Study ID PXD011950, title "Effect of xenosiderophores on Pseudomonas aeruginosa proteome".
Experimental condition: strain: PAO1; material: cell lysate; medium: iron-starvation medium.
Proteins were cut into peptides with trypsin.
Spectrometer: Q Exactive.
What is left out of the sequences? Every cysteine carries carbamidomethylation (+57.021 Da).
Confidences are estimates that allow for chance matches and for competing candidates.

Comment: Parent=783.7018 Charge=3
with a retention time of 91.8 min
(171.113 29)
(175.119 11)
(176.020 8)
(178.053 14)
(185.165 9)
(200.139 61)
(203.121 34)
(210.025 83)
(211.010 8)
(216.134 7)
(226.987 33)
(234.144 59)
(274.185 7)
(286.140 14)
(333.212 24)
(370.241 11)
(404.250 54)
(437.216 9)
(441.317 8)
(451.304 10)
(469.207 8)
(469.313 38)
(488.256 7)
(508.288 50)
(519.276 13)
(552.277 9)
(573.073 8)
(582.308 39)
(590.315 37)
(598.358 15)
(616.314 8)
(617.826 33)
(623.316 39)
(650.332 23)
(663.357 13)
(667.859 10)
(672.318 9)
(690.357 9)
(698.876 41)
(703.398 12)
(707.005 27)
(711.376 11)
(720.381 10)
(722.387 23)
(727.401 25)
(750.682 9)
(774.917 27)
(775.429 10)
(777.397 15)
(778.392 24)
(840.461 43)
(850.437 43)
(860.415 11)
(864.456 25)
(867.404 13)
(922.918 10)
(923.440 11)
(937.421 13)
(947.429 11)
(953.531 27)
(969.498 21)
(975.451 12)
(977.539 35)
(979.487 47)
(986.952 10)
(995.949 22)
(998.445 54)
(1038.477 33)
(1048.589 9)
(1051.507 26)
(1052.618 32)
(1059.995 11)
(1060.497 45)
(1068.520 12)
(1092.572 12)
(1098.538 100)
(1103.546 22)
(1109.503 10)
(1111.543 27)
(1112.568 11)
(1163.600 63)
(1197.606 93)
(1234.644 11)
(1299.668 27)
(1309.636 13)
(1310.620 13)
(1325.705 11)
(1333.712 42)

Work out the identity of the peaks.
{"175.119": "y1", "508.288": "y4", "623.316": "y5", "722.387": "y6", "850.437": "y7", "979.487": "y8", "1092.572": "y9", "1309.636": "y11", "867.404": "y15(2+)", "995.949": "y17(2+)", "1059.995": "y18(2+)", "707.005": "y18(3+)", "750.682": "y19(3+)", "488.256": "b4", "616.314": "b5", "922.918": "y16-17(2+)", "986.952": "y17-18(2+)", "203.121": "a2"}

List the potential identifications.
1) VMKEQGTHEGCIEQVDGLYR (99%)
Probably mixed in: AVAKVEEHIADAVSK [z=2] - b2 171.113, y2 234.144, y3 333.212, y4 404.250, b5 469.313, y5 519.276, y6 590.315, b6 598.358, y7 703.398, b7 727.401, y8 840.461, b8 864.456, y9 969.498, b9 977.539, y10 1098.538, b12 1234.644, y12 1325.705, b13 1333.712